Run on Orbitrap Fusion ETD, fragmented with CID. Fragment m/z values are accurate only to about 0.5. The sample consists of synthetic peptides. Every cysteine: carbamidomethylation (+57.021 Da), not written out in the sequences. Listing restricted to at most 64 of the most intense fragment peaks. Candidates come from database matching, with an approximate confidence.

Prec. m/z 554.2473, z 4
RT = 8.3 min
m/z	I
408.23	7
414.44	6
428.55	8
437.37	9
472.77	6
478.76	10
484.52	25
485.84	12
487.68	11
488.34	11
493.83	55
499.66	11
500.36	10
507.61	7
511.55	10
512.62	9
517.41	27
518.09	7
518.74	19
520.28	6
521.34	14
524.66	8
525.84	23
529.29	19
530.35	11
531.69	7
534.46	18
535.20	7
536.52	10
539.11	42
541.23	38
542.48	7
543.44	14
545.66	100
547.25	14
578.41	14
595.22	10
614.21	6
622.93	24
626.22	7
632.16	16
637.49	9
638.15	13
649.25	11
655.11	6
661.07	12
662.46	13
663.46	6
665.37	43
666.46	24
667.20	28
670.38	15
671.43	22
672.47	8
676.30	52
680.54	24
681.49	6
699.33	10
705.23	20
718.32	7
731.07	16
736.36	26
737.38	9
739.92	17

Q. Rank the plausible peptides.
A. TSDKDGNHDNQEHASGISSSK - 99%

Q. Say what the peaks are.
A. y_19+++ at 676.30; y_7 at 665.37; y_8 at 736.36; y_7 M+1 at 666.46; y_13++ at 680.54; y_12++ at 622.93; b_12++ or y_13-H2O++ at 671.43; b_13++ or y_14-H2O++ at 739.92; b_5 at 547.25; y_5 at 521.34; y_6 at 578.41; y_8 M+1 at 737.38; y_4 at 408.23